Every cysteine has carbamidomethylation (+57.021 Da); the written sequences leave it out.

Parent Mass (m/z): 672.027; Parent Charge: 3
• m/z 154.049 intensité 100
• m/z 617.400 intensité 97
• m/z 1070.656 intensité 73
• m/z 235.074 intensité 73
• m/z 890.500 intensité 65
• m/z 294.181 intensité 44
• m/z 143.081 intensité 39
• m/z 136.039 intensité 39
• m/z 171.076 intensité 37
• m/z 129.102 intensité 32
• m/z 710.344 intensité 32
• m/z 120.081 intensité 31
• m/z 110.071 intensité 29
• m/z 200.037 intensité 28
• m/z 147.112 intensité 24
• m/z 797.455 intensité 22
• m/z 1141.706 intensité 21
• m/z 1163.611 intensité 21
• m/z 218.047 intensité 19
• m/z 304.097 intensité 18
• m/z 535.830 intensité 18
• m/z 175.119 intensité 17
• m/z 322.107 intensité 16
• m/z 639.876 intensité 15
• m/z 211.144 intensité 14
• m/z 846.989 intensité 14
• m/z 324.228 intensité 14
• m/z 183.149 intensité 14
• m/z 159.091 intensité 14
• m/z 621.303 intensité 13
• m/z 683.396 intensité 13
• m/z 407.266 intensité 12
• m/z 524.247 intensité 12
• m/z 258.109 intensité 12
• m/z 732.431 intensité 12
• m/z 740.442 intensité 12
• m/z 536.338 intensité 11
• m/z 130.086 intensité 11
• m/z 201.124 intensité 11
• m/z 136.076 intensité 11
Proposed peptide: SM(ox)SVDLSHAPLKDPLLFK
Posterior probability: 0.99
Could also be: none
Formula: C91H148N22O27S | Theoretical neutral mass: 2013.0605 Da | Explained intensity: 68% | Cleavages seen: 12 of 17 | Stretches of unproven order: S1-M2, D5-L6, P10-K12, P14-L15
Ions assigned: [(110.071, "imm H"), (120.081, "imm F"), (129.102, "y1-18"), (130.086, "y1-17"), (147.112, "y1"), (171.076, "b2-64"), (183.149, "int. PL-28"), (201.124, "int. LS"), (211.144, "int. PL"), (235.074, "b2"), (258.109, "b3-64"), (294.181, "y2"), (304.097, "b3-18"), (322.107, "b3"), (324.228, "int. PLL"), (407.266, "y3"), (535.830, "y9(2+)"), (536.338, "y9(2+)+i"), (617.400, "y5"), (639.876, "y11(2+)"), (683.396, "y12(2+)"), (732.431, "y6"), (797.455, "y14(2+)"), (846.989, "y15(2+)"), (890.500, "y16(2+)"), (1070.656, "y9"), (1141.706, "y10")]

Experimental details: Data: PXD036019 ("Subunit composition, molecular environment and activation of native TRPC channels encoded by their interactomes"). Species listed for the study: Mus musculus and Rattus norvegicus. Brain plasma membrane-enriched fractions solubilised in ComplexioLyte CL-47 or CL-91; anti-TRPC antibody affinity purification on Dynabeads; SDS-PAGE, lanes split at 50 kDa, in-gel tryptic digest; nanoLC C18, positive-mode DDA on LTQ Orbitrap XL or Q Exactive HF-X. The digest was prepared with trypsin.